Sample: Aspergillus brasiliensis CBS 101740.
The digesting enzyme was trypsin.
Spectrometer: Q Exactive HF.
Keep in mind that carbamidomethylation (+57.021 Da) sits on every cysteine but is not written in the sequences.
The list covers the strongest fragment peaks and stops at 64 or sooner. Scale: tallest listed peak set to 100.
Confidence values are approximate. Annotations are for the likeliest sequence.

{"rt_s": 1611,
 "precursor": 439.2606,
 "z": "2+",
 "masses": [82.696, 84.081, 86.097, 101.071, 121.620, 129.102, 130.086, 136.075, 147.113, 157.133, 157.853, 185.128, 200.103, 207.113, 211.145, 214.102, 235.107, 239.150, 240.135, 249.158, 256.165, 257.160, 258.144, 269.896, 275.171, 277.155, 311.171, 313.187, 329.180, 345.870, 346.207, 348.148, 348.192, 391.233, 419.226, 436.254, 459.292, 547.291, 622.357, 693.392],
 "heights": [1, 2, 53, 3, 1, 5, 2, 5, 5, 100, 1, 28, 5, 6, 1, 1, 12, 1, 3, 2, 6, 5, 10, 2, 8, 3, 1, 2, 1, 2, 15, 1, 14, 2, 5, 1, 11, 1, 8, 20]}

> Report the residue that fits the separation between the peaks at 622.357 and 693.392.
The distance between the peaks is 71.035, which fits the residue mass of alanine (A), 71.037.

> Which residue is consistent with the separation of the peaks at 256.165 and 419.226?
Delta = 163.061; match: tyrosine (Y) (residue mass 163.063).

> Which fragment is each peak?
y(1) +K (147.11); y(2) +Q (275.17); y(3) +A (346.21); y(4) +L (459.29); y(5) +Y (622.36); y(6) +A (693.39); b(2) +AI (185.13); b(3) +A (256.17); b(4) +Y (419.23); y(1)-H2O (129.10); y(1)-NH3 (130.09); y(2)-H2O (257.16); y(2)-NH3 (258.14); y(3)-NH3 (329.18); a(2) (157.13); a(4) (391.23); internal AQ (200.10); internal AY-CO (207.11); internal AY (235.11); internal YL-CO (249.16); internal YL (277.16); internal LAQ (313.19); internal IAY (348.19); immonium K-NH3 (84.08); immonium L/I (86.10); immonium Q (101.07); immonium Y (136.08)

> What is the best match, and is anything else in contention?
AIAYLAQK - 0.99

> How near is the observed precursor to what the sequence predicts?
The calculated m/z equals 439.2607; accordingly, the error equals -0.3 ppm.

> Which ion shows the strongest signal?
m/z 157.133: a(2), the first 2 residues (AI), charge 1+, minus CO.

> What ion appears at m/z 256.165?
m/z 256.165 is identified as b(3), representing the first 3 residues (AIA), charge 1+.